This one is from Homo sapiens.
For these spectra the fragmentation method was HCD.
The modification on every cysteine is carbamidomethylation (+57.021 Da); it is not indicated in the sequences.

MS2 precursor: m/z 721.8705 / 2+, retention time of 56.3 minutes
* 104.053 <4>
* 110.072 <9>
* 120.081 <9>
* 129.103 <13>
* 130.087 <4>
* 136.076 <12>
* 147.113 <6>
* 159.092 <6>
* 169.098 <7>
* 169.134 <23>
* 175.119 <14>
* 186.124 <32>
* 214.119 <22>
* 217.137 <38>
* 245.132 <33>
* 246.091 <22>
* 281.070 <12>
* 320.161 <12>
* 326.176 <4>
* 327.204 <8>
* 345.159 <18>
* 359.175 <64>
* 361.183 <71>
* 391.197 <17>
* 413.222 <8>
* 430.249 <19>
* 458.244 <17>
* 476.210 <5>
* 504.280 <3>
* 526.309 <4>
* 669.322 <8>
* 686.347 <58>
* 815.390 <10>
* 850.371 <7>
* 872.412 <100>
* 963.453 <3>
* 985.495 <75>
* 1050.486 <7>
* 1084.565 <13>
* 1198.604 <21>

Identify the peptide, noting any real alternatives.
IMNVIGEPIDERG
Estimated confidence: 99%
Alternative assignments: none found

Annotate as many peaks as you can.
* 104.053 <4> Imm-M
* 110.072 <9> ?
* 120.081 <9> ?
* 129.103 <13> ?
* 130.087 <4> ?
* 136.076 <12> ?
* 147.113 <6> ?
* 159.092 <6> ?
* 169.098 <7> ?
* 169.134 <23> ?
* 175.119 <14> ?
* 186.124 <32> int. NV-CO
* 214.119 <22> int. NV
* 217.137 <38> a2
* 245.132 <33> b2
* 246.091 <22> int. MN
* 281.070 <12> ?
* 320.161 <12> ?
* 326.176 <4> ?
* 327.204 <8> int. NVI
* 345.159 <18> int. MNV
* 359.175 <64> b3
* 361.183 <71> y3
* 391.197 <17> ?
* 413.222 <8> ?
* 430.249 <19> a4
* 458.244 <17> b4
* 476.210 <5> y4
* 504.280 <3> ?
* 526.309 <4> ?
* 669.322 <8> y6-NH3
* 686.347 <58> y6
* 815.390 <10> y7
* 850.371 <7> ?
* 872.412 <100> y8
* 963.453 <3> ?
* 985.495 <75> y9
* 1050.486 <7> ?
* 1084.565 <13> y10
* 1198.604 <21> y11